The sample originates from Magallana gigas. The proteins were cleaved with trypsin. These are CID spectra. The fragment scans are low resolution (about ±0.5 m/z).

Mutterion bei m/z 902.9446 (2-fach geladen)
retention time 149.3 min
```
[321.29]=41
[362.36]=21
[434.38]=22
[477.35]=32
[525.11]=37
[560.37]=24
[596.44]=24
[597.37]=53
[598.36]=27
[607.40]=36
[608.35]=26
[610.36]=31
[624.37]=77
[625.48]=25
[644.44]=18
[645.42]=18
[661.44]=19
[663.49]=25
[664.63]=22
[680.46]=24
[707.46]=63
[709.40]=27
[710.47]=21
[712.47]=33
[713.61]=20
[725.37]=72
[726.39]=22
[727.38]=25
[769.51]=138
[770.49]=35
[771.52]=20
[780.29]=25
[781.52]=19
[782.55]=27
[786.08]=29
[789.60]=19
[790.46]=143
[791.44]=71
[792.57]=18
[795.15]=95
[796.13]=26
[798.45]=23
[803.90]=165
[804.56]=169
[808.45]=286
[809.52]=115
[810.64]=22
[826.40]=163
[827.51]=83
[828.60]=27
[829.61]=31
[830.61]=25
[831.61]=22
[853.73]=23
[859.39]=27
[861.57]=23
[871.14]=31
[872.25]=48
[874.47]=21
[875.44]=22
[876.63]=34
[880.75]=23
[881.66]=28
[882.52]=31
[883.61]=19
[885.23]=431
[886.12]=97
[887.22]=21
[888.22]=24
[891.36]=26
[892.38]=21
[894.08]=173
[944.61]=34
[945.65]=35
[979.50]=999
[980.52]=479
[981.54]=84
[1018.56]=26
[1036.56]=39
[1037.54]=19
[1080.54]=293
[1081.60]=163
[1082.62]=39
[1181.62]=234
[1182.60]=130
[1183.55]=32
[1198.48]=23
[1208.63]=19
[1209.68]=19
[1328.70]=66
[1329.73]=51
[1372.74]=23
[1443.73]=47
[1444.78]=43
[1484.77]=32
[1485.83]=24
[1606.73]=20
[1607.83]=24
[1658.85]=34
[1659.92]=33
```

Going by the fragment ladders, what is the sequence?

Taking the precursor at m/z 902.9446 with its charge of 2+, we get a neutral mass of 1803.875 Da.

y series, C-terminal residue first, counted from water plus a proton (19.018):
y? 321.29: +302.27 = a stretch that the mass alone does not identify
y? 434.38: +113.09 = L/I
y? 597.37: +162.99 = Y
y? 712.47: +115.10 = D
y? 769.51: +57.04 = G
y? 882.52: +113.01 = L/I
y? 979.50: +96.98 = P
y? 1080.54: +101.04 = T
y? 1181.62: +101.08 = T
y? 1328.70: +147.08 = F
y? 1443.73: +115.03 = D
y? 1606.73: +163.00 = Y
Intact peptide (MH+) less the final y ion: 198.15 = a gap that may be P + T, or V + V (this step gives no order)

Starting from a proton (1.007), the b series reads from the N-terminus:
b? 362.36: +361.35 = a stretch that the mass alone does not identify
b? 477.35: +114.99 = D
b? 624.37: +147.02 = F
b? 725.37: +101.00 = T
b? 826.40: +101.03 = T
b? 1036.56: +210.16 = a gap that may be L/I + P (this step gives no order)
b? 1208.63: +172.07 = a gap that may be A + T, or D + G (this step gives no order)
b? 1484.77: +276.14 = a gap that may be E + F, or E + M(+15.99), or L/I + Y (this step gives no order)
b? 1658.85: +174.08 = maybe S + S
Taking water and the last b ion from MH+ leaves 128.02 = K/Q

Combined: <gap 198.15>YDFTTPLGDYL<gap 174.08>(K/Q). These steps give only the mass of each gap. Mass does not tell L from I, so L stands for either.

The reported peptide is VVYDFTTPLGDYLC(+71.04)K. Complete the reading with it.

VV accounts for the 198.15 gap (calc. 198.137).
C(+71.04) accounts for the 174.08 gap (calc. 174.046).
Its calculated mass is 1803.875 Da, and the precursor gives 1803.875.

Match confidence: 0.90
Peak identities: y2 (321.29) | b3 (362.36) | y3 (434.38) | b4 (477.35) | y4 (597.37) | y4 iso1 (598.36) | b5 (624.37) | b5 iso1 (625.48) | b6-18 (707.46) | y5 (712.47) | y5 iso1 (713.61) | b6 (725.37) | b6 iso1 (726.39) | y6 (769.51) | y6 iso1 (770.49) | y13-18(2+) (795.15) | a7 (798.45) | y13(2+) (803.90) | b7-18 (808.45) | b7-18 iso1 (809.52) | b7 (826.40) | b7 iso1 (827.51) | y7 (882.52) | y7 iso1 (883.61) | parent-18(2+) (894.08) | y8 (979.50) | y8 iso1 (980.52) | b9-18 (1018.56) | b9 (1036.56) | b9 iso1 (1037.54) | y9 (1080.54) | y9 iso1 (1081.60) | y10 (1181.62) | y10 iso1 (1182.60) | b11 (1208.63) | y11 (1328.70) | y11 iso1 (1329.73) | y12 (1443.73) | y12 iso1 (1444.78) | b13 (1484.77) | b13 iso1 (1485.83) | y13 (1606.73) | y13 iso1 (1607.83) | b14 (1658.85) | b14 iso1 (1659.92)